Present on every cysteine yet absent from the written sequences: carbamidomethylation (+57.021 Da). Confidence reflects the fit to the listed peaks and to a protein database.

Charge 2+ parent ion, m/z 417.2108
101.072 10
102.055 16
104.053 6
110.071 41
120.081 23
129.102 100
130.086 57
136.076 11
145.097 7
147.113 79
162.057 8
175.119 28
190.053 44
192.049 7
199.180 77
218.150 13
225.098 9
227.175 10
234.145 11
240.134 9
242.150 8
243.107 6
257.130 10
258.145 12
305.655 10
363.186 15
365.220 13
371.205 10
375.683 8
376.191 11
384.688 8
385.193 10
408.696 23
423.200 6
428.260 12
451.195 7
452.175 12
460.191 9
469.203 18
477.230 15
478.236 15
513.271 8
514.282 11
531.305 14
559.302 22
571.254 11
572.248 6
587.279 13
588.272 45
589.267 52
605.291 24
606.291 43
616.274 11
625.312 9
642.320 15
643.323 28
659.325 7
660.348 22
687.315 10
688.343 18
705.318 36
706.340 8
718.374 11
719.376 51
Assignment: KDGAD(-h2o)FAK 50% / KD(-h2o)GADFAK 40%
Measured neutral mass: 832.407 Da
Assigned peaks (best match):
129.102	y1-18
147.113	y1
130.086	y1-17
705.318	y7
408.696	precursor-17^2+
120.081	Imm-F
469.203	b5
365.220	y3
218.150	y2
452.175	b5-17
616.274	b6
687.315	b7
451.195	b5-18

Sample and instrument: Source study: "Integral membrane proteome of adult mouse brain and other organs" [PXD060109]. Sampled organism(s): Mus musculus. Label-free quantitative proteomics of integral membrane fractions from brain and other organs of adult wild-type mice, used to compare the abundance of calcium transport systems (PMCA, NCX, SERCA) across tissues. There is one run per tissue. Recorded for this sample: genotype: wild type; material: skeletal muscle; extract: integral membrane fraction (carbonate-extracted); time: adult. Proteolysis was carried out with trypsin.